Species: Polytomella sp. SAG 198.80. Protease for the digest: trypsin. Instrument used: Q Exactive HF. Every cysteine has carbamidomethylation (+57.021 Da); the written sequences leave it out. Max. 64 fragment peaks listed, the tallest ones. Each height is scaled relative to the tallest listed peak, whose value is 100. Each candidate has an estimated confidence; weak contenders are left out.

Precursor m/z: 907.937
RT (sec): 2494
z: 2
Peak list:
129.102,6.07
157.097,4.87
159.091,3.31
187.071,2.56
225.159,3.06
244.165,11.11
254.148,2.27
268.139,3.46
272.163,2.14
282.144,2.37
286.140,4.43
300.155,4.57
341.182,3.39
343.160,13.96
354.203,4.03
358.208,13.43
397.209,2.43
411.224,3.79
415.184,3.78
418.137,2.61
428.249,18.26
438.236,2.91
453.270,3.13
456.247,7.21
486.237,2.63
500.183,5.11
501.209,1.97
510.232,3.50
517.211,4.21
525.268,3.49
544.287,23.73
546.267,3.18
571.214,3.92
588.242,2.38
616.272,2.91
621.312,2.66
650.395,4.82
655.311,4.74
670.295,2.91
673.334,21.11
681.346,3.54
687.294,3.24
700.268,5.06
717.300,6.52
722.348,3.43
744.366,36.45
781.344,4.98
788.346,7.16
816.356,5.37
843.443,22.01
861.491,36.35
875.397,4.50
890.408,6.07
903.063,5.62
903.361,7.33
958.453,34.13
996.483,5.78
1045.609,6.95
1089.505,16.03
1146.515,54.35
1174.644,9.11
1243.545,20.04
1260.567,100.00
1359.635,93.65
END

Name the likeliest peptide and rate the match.
GVEGIVNGMDVAEWNPK (confident, 99%)

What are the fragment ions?
129.102,a2
157.097,b2
159.091,imm W
187.071,internal EG
244.165,y2
282.144,internal EGI-H2O
286.140,b3
300.155,internal EGI
341.182,y3-NH3
343.160,b4
358.208,y3
415.184,internal DVAE
418.137,internal NGMD
428.249,a5
438.236,b5-H2O
456.247,b5
486.237,internal VAEW
501.209,internal AEWN
544.287,y4
673.334,y5
744.366,y6
958.453,y8
1089.505,y9
1146.515,y10
1243.545,y11-NH3
1260.567,y11
1359.635,y12

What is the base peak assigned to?
m/z 1260.567 is assigned as y11, that is, the last 11 residues (NGMDVAEWNPK), charge 1+.

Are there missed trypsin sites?
None present.